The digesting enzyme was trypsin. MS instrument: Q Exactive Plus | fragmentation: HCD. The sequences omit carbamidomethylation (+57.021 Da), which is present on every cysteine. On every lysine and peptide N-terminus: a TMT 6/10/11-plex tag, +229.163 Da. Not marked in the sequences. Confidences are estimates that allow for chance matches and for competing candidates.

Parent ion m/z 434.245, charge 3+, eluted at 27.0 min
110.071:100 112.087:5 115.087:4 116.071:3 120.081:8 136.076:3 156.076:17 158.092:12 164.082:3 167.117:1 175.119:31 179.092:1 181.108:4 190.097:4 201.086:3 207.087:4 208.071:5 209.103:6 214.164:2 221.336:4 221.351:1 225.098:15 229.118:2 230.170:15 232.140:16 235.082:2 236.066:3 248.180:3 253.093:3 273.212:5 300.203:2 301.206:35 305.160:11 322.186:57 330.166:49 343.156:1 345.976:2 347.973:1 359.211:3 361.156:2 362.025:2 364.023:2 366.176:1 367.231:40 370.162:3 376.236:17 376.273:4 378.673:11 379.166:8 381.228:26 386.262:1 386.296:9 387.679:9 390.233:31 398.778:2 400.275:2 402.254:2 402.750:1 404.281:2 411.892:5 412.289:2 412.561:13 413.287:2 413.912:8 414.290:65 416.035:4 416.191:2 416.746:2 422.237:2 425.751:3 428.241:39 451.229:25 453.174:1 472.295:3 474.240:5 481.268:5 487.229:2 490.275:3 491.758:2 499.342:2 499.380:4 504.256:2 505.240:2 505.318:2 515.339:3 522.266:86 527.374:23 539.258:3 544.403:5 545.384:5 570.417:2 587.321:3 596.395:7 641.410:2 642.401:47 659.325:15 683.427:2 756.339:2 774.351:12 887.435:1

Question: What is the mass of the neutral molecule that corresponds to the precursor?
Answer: 1299.713 Da, found by subtracting 1.00728 from the m/z and multiplying the difference by 3.

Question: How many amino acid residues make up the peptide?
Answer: It has 9 residues.

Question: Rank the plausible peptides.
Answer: ALLN(+0.98)HAEFR
Est. probability: 99%

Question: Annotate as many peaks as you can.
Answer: 175.119 is y1+ | 322.186 is y2+ | 451.229 is y3+ | 522.266 is y4+ | 659.325 is y5+ | 330.166 is y5++ | 774.351 is y6+ | 387.679 is y6++ | 887.435 is y7+ | 301.206 is b1+ | 414.290 is b2+ | 527.374 is b3+ | 642.401 is b4+ | 390.233 is b5++ | 425.751 is b6++ | 490.275 is b7++ | 158.092 is y1-NH3+ | 305.160 is y2-NH3+ | 504.256 is y4-H2O+ | 505.240 is y4-NH3+ | 756.339 is y6-H2O+ | 378.673 is y6-H2O++ | 379.166 is y6-NH3++ | 491.758 is y8-H2O++ | 381.228 is b5-H2O++ | 416.746 is b6-H2O++ | 481.268 is b7-H2O++ | 273.212 is a1+ | 386.296 is a2+ | 499.380 is a3+ | 428.241 is p-H2O+++ | 181.108 is int HA-CO | 201.086 is int AE | 209.103 is int HA | 225.098 is int N(+0.98)H-CO | 229.118 is int LN(+0.98) | 253.093 is int N(+0.98)H | 366.176 is int LN(+0.98)H | 453.174 is int N(+0.98)HAE | 110.071 is imm. H | 112.087 is imm. R-NH3 | 120.081 is imm. F | 230.170 is whole tag

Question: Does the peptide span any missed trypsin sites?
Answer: Zero missed sites.

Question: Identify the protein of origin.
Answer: Redox-sensing transcriptional repressor Rex (rex, A0A6P1ZL15), residues 105 to 113.

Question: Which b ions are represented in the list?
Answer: b1, b2, b3, b4, b5, b6 and b7.